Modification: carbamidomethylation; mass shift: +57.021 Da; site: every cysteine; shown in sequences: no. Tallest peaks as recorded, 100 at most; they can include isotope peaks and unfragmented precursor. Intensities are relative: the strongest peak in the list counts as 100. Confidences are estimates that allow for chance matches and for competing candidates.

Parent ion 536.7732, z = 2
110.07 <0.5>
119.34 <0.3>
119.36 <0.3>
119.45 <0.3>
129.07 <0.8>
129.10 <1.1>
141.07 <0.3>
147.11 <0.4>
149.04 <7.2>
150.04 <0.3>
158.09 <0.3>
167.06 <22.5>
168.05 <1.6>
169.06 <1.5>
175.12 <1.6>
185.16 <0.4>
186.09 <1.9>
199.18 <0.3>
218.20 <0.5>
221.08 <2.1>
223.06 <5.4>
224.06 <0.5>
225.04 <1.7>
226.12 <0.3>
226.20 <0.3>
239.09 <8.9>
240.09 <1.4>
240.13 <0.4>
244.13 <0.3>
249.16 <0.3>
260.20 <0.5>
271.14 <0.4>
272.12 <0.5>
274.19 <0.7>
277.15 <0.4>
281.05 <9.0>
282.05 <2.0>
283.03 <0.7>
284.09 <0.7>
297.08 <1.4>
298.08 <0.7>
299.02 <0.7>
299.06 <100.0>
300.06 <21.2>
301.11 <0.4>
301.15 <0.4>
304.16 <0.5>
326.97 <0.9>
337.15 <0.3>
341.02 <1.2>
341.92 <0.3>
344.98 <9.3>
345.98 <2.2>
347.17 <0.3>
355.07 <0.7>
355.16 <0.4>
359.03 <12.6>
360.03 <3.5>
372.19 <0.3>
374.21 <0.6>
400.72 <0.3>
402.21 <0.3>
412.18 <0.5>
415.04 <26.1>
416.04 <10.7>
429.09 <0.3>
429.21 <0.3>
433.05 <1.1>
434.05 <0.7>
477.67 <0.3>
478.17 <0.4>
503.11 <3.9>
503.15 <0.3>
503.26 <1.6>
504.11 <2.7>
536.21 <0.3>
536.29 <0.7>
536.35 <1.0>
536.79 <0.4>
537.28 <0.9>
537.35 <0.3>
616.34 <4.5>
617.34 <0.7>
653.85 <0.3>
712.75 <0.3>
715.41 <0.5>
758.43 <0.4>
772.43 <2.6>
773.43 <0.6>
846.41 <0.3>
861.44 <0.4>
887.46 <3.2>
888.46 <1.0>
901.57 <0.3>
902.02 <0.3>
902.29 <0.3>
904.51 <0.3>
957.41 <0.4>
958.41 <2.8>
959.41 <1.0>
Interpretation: GQDGVIEQAR
Estimated probability: 0.90
Other candidates: none found
Modifications: none; Precursor mass error: +0.9 ppm; Matched intensity: 7%; Cleavages seen: 7 of 9; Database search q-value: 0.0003; Taxon: Phaffia rhodozyma; Order not fixed by the main ion series: G1-Q2, Q8-A9
Peak identities: 158.09 = a2, 169.06 = b2-NH3, 175.12 = y1, 186.09 = b2, 284.09 = b3-NH3, 301.11 = b3, 374.21 = y3, 503.26 = y4, 616.34 = y5, 617.34 = y5 13C, 715.41 = y6, 772.43 = y7, 773.43 = y7 13C, 887.46 = y8, 888.46 = y8 13C

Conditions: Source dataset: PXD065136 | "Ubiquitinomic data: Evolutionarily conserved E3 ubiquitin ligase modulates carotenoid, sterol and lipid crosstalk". Organism of origin: Phaffia rhodozyma. Sample conditions: strain: CBS 6938; material: cells; time: 12 h culture; extract: K-ε-GG ubiquitin remnant peptide enrichment. The sample was digested using trypsin. The mass spectrometer used was Q Exactive HF-X, with HCD as the fragmentation method.